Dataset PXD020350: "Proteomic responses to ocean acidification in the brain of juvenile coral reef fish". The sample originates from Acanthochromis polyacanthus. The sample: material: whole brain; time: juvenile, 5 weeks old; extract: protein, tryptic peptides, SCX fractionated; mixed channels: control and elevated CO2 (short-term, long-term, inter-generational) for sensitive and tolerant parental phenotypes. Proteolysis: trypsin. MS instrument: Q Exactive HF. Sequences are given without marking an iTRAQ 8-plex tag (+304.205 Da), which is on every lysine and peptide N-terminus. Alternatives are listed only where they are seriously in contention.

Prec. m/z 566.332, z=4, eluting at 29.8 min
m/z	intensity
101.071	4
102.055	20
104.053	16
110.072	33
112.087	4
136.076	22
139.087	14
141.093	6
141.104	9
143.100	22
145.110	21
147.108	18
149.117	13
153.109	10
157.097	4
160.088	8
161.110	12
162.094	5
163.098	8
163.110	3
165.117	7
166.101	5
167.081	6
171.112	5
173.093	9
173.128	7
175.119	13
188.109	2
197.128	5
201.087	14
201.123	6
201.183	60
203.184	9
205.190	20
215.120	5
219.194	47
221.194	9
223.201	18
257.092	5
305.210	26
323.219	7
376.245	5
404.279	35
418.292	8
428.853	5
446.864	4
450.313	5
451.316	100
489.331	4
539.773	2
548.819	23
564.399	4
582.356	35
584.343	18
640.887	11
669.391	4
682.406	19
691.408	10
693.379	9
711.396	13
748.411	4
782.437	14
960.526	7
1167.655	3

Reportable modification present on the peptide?
No.

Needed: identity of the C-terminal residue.
That is lysine (K).

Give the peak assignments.
  451.316 y1 +K
  582.356 y2 +M
  711.396 y3 +E
  782.437 y4 +A
  404.279 b1 +V
  548.819 b7 2+
  584.343 b8 2+ +A
  640.887 b9 2+ +L
  691.408 b10 2+ +T
  693.379 y3-H2O
  682.406 b10-H2O 2+
  101.071 immonium Q
  102.055 immonium E
  104.053 immonium M
  112.087 immonium R-NH3
  305.210 cleaved tag

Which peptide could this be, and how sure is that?
VPRPVQDALTVAEMK
Certainty: confident, 99%

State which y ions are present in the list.
y1, y2, y3 and y4.

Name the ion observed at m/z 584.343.
For m/z 584.343, the assignment is b8 2+: the first 8 residues (VPRPVQDA), charge 2+.

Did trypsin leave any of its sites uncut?
Missed sites: 0.

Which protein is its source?
Hypoxia up-regulated protein 1 (A0A3Q1EFN5), residues 350 to 364; number of other genes with the same peptide: 2.